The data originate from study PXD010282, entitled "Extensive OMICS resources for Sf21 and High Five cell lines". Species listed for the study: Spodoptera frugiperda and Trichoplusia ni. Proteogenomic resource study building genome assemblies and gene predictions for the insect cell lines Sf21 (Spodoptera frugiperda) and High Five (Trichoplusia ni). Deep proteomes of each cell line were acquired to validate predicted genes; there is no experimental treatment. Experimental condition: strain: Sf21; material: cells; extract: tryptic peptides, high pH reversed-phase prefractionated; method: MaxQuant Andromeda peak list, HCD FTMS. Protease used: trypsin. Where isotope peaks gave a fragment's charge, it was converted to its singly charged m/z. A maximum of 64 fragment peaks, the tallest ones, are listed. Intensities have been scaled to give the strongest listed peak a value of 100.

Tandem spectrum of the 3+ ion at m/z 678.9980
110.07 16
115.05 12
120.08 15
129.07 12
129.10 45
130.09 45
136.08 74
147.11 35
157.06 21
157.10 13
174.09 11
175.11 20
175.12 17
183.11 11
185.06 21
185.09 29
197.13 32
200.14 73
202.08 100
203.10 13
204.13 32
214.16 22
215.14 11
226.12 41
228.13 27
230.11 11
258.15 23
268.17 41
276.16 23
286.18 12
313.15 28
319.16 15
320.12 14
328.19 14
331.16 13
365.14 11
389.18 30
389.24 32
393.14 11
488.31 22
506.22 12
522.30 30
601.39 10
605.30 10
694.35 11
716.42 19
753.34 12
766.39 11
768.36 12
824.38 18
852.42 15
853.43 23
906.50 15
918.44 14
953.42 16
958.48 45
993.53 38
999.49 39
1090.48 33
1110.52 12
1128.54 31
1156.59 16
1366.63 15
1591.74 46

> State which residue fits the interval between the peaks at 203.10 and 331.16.
Gap 128.06: glutamine (Q), residue mass 128.06.

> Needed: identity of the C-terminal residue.
K, that is, lysine.

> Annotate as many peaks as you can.
136.08 [immonium Y]; 1591.74 [y14+]; 129.10 [y1-H2O+]; 130.09 [y1-NH3+]; 147.11 [y1+]; 1090.48 [y10+]; 204.13 [y2+]; 389.18 [internal PQY]; 185.09 [b2-H2O+]; 313.15 [b3-H2O+]; 175.11 [a2+]; 824.38 [y8+]; 110.07 [immonium H]; 953.42 [y9+]; 319.16 [y3+]; 1366.63 [y12+]; 120.08 [immonium F]; 331.16 [b3+]; 203.10 [b2+]; 753.34 [y7+]

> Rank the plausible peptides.
TTQIPQYLHEAGFTEDGK, probability 0.99

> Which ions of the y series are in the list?
y1, y2, y3, y7, y8, y9, y10, y12 and y14.

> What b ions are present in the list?
b2 and b3.